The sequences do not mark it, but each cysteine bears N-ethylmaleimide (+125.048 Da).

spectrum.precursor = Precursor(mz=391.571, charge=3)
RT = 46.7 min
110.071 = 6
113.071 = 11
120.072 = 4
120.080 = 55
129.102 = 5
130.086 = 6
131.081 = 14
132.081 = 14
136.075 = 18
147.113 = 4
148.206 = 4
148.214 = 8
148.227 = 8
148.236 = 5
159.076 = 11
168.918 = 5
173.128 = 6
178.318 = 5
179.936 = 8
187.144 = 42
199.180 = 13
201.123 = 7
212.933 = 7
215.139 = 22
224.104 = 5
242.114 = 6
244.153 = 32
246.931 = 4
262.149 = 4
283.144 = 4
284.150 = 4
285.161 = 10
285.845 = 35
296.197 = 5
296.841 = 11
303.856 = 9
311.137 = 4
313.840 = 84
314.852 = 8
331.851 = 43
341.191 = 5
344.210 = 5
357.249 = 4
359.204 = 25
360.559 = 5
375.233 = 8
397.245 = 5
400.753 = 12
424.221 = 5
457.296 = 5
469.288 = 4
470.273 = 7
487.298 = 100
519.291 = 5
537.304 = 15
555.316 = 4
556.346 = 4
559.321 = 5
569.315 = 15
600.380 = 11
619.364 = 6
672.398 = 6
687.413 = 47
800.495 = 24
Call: GTTLLSLPSRK
How sure: confident
Modifications: none; Chemical formula: C51H93N15O16; Intensity explained: 34%; Backbone bonds with an ion: 7 of 10; Measured neutral mass: 1171.691 Da; Residues whose order the peaks leave open: G1-T2, P8-R10
Peak annotations:
110.071 = 6 "?"
113.071 = 11 "?"
120.072 = 4 "?"
120.080 = 55 "?"
129.102 = 5 "y1-H2O"
130.086 = 6 "y1-NH3"
131.081 = 14 "a2"
132.081 = 14 "?"
136.075 = 18 "?"
147.113 = 4 "y1"
148.206 = 4 "?"
148.214 = 8 "?"
148.227 = 8 "?"
148.236 = 5 "?"
159.076 = 11 "b2"
168.918 = 5 "?"
173.128 = 6 "?"
178.318 = 5 "?"
179.936 = 8 "?"
187.144 = 42 "?"
199.180 = 13 "?"
201.123 = 7 "?"
212.933 = 7 "?"
215.139 = 22 "?"
224.104 = 5 "?"
242.114 = 6 "b3-H2O"
244.153 = 32 "y4++"
246.931 = 4 "?"
262.149 = 4 "?"
283.144 = 4 "?"
284.150 = 4 "?"
285.161 = 10 "?"
285.845 = 35 "?"
296.197 = 5 "?"
296.841 = 11 "?"
303.856 = 9 "?"
311.137 = 4 "?"
313.840 = 84 "?"
314.852 = 8 "?"
331.851 = 43 "?"
341.191 = 5 "internal PSR"
344.210 = 5 "y6++"
357.249 = 4 "?"
359.204 = 25 "?"
360.559 = 5 "?"
375.233 = 8 "?"
397.245 = 5 "?"
400.753 = 12 "y7++"
424.221 = 5 "?"
457.296 = 5 "y8++"
469.288 = 4 "y4-H2O"
470.273 = 7 "y4-NH3"
487.298 = 100 "y4"
519.291 = 5 "?"
537.304 = 15 "?"
555.316 = 4 "b6-H2O"
556.346 = 4 "?"
559.321 = 5 "?"
569.315 = 15 "?"
600.380 = 11 "y5"
619.364 = 6 "?"
672.398 = 6 "?"
687.413 = 47 "y6"
800.495 = 24 "y7"

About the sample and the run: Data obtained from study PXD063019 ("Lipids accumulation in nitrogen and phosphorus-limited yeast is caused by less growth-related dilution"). Organisms in this study: Yarrowia lipolytica and Rhodotorula toruloides. Proteins were digested with trypsin. Fragmentation | HCD.